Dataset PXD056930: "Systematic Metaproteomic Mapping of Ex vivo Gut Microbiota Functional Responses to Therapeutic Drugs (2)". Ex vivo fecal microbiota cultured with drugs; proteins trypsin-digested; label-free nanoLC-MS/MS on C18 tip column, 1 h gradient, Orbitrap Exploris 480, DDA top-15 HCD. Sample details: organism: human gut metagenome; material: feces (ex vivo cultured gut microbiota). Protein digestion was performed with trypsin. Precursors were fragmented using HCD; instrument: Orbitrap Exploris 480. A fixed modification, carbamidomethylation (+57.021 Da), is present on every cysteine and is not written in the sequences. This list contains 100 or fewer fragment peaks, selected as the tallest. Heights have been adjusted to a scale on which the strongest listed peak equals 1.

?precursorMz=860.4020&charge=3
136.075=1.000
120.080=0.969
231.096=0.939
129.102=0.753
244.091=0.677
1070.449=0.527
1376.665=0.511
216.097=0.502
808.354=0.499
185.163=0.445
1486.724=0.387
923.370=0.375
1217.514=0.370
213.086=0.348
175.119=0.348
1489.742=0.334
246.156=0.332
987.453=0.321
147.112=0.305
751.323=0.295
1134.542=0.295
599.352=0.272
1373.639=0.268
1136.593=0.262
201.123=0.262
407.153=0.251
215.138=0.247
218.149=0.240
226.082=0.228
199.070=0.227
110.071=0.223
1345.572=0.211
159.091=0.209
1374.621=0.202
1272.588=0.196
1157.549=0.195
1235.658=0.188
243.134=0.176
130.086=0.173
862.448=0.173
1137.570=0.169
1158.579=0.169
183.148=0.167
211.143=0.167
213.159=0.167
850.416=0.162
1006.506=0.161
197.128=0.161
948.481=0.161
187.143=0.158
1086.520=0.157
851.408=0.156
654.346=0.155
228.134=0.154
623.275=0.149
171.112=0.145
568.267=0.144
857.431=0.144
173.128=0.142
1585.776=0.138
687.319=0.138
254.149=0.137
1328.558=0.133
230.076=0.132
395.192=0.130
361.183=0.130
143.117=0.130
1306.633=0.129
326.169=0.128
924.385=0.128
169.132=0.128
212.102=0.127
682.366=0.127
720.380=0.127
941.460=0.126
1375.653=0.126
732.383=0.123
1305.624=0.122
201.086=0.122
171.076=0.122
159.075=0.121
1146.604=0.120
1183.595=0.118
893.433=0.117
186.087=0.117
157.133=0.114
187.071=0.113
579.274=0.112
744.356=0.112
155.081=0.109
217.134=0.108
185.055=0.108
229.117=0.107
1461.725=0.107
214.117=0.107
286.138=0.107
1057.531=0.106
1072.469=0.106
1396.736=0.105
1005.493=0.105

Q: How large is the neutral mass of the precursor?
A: The m/z less the proton mass (1.00728), all multiplied by 3, is 2578.184 Da.

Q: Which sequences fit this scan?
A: NEYSNDASLVLTDAVHVGDTMEAK
Certainty: firm

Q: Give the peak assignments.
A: immonium Y 136.075 | y1-H2O 129.102 | b2 244.091 | a2 216.097 | y14 1486.724 | y9 987.453 | y1 147.112 | y7 751.323 | y13 1373.639 | y2-NH3 201.123 | b3 407.153 | y2 218.149 | b2-H2O 226.082 | immonium H 110.071 | y12 1272.588 | y11 1157.549 | y1-NH3 130.086 | y10 1086.520 | y15 1585.776 | y13²⁺ 687.319 | y5 579.274 | int. DAV 286.138
Probable co-eluting peptide: LPGVKPEGLMGGVQFFDGQFDDAR (3+), giving y1 175.119 | b2 211.143 | y2 246.156 | y3 361.183 | y5 623.275 | y7 808.354 | y9 1070.449 | y10 1217.514 | y11 1345.572